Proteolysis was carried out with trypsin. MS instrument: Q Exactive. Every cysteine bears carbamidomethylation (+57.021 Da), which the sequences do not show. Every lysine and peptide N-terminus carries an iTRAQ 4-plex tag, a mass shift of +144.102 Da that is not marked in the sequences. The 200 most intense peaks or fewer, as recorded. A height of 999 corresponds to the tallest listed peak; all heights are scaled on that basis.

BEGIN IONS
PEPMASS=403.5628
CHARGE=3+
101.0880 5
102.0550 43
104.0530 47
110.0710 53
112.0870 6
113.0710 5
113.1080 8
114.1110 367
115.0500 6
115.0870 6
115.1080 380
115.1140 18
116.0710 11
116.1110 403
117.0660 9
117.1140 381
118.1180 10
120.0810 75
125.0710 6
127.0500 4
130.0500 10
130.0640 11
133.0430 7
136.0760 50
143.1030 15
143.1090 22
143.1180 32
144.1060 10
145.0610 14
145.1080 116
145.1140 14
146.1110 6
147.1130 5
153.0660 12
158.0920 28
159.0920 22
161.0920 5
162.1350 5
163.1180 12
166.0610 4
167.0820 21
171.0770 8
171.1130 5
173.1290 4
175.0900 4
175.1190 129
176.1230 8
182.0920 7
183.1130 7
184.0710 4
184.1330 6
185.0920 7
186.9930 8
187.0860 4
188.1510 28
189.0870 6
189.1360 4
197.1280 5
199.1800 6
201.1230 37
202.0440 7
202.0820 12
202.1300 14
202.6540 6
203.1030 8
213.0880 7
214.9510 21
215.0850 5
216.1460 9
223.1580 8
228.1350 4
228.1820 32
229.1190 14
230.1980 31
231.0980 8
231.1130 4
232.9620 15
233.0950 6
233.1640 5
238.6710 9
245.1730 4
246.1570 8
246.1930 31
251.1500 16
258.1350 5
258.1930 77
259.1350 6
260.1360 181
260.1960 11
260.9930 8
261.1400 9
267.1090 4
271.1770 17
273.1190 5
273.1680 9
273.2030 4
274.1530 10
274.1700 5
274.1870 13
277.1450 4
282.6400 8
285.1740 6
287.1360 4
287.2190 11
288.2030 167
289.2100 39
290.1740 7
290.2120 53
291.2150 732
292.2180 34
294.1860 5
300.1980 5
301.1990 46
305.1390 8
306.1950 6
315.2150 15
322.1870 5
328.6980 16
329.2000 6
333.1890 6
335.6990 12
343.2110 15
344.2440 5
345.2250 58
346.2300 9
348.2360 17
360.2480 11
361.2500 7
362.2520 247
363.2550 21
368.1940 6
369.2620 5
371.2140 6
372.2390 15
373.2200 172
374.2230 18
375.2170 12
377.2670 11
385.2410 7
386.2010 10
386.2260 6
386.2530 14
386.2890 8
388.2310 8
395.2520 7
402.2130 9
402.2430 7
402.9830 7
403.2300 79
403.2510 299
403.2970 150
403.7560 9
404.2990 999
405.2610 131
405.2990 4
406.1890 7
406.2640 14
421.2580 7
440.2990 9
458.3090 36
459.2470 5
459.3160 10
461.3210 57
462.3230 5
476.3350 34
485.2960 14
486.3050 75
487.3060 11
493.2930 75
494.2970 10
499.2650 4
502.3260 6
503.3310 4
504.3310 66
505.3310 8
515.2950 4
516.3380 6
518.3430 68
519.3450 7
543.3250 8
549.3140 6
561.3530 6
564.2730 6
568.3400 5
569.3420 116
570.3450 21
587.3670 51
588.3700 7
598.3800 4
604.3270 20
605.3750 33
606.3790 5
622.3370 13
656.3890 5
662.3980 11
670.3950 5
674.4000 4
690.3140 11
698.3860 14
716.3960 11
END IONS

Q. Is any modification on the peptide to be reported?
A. No reportable modification.

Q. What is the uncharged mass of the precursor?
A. It is 1207.667 Da, since (m/z − 1.00728) × 3 gives that value.

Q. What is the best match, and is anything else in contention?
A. DILTEMAK - 0.99

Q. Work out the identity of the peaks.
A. 102.0550 (imm. E) | 104.0530 (imm. M) | 114.1110 (reporter) | 115.1080 (reporter) | 115.1140 (reporter) | 116.1110 (reporter) | 117.1140 (reporter) | 118.1180 (reporter+i) | 145.1080 (tag ion) | 146.1110 (tag ion+i) | 203.1030 (int(TE-CO)) | 213.0880 (int(TE-H2O)) | 231.0980 (int(TE)) | 260.1360 (b1) | 261.1400 (b1+i) | 273.2030 (y1-H2O) | 274.1870 (y1-NH3) | 291.2150 (y1) | 292.2180 (y1+i) | 344.2440 (y2-H2O) | 345.2250 (a2) | 346.2300 (a2+i) | 362.2520 (y2) | 363.2550 (y2+i) | 373.2200 (b2) | 374.2230 (b2+i) | 458.3090 (a3) | 459.3160 (a3+i) | 486.3050 (b3) | 487.3060 (b3+i) | 493.2930 (y3) | 494.2970 (y3+i) | 569.3420 (b4-H2O) | 570.3450 (b4-H2O+i) | 604.3270 (y4-H2O) | 622.3370 (y4) | 698.3860 (b5-H2O) | 716.3960 (b5)

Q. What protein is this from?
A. Tektin-like protein 1 (Tektl1, Q9D4K7), residues 309 to 316.